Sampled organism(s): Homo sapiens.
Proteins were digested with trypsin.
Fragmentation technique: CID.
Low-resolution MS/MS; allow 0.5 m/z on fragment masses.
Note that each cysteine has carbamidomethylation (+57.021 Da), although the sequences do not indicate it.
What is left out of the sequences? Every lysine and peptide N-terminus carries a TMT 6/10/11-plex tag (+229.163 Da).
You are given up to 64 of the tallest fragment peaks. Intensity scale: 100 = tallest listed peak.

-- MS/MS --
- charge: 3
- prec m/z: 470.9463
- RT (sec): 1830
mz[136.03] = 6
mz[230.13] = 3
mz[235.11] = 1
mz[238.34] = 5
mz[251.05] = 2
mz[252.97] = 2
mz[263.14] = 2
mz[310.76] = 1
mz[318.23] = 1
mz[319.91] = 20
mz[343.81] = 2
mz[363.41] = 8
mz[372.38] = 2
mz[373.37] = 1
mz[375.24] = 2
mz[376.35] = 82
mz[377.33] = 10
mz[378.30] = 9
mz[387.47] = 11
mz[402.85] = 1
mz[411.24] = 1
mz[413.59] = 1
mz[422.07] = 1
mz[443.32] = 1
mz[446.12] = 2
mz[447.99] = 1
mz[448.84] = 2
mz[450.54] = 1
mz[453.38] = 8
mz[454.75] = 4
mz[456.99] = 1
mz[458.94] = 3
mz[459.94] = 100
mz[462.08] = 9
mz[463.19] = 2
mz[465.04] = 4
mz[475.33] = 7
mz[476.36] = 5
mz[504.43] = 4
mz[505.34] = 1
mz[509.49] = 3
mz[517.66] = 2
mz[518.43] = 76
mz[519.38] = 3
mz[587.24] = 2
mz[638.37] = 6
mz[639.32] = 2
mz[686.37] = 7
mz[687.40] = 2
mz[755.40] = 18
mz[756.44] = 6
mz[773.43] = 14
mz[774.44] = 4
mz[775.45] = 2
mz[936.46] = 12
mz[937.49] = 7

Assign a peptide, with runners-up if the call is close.
1) EIDVSYVK: 98%

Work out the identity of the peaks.
136.03 imm. Y, 238.34 y2++, 319.91 y3++, 363.41 y4++, 376.35 y1, 377.33 y1 isotope, 387.47 b5++, 459.94 b6-H2O++, 465.04 parent-H2O+++, 475.33 y2, 518.43 b7++, 638.37 y3, 639.32 y3 isotope, 686.37 b4, 687.40 b4 isotope, 755.40 b5-H2O, 756.44 b5-H2O isotope, 773.43 b5, 774.44 b5 isotope, 936.46 b6, 937.49 b6 isotope

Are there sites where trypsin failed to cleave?
No.

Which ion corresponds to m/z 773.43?
m/z 773.43 represents b5, namely the first 5 residues (EIDVS), charge 1+.

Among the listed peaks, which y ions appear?
y1, y2, y3 and y4.

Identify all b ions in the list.
b4, b5, b6 and b7.